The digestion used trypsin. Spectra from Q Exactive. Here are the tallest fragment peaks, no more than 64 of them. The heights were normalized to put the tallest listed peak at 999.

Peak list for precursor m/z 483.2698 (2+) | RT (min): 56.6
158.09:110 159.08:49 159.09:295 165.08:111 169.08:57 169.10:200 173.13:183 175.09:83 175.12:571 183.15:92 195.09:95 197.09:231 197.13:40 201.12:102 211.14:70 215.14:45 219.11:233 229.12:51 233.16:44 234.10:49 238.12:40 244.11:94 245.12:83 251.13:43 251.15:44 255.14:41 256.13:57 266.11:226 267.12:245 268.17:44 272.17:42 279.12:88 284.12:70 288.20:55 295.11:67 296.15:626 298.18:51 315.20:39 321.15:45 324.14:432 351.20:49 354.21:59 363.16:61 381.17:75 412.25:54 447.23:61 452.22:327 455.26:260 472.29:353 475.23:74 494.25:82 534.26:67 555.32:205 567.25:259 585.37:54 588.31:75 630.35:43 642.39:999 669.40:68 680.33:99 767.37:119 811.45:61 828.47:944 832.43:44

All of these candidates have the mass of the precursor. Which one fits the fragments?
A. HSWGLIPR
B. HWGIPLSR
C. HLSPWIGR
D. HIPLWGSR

B. Totals of matched b and y ions: 3 for A, 8 for B, 3 for C and 3 for D.

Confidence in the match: 99%
Assigned peaks:
- y1, 175.12
- y4, 472.29
- y5, 585.37
- y6, 642.39
- y7, 828.47
- b2, 324.14
- b3, 381.17
- b4, 494.25
- y1-17, 158.09
- y2-17, 245.12
- y4-17, 455.26
- y7-17, 811.45
- b3-18, 363.16
- internal LS-28, 173.13
- internal IP-28, 183.15
- internal LS, 201.12
- internal IP, 211.14
- internal WG, 244.11
- internal GIP, 268.17
- internal PLS, 298.18
- imm W, 159.09